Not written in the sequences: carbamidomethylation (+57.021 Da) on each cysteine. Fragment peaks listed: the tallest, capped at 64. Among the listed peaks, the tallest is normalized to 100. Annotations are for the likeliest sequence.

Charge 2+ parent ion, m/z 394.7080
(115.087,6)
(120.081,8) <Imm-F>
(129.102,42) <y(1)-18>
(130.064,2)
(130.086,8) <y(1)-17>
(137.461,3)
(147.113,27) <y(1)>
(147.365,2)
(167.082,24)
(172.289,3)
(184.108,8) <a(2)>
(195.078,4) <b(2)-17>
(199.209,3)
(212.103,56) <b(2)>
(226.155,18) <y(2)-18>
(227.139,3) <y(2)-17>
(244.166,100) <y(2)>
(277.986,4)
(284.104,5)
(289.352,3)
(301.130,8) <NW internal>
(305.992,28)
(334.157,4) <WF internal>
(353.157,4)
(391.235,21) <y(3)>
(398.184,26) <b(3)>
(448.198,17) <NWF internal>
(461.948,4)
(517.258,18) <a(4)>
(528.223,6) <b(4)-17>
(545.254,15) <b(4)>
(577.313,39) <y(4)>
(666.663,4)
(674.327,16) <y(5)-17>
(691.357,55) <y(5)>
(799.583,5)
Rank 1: PNWFPK
Reliability: 0.99
Elemental formula: C40H53N9O8
Calculated monoisotopic mass: 787.4017 Da
Backbone bonds with an ion: 5 of 5
Protein match: Transgelin-2 (TAGLN2, P37802)
Location: 148-153
Organism: Homo sapiens

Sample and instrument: Sampled organism(s): Homo sapiens. Fragmentation type: HCD.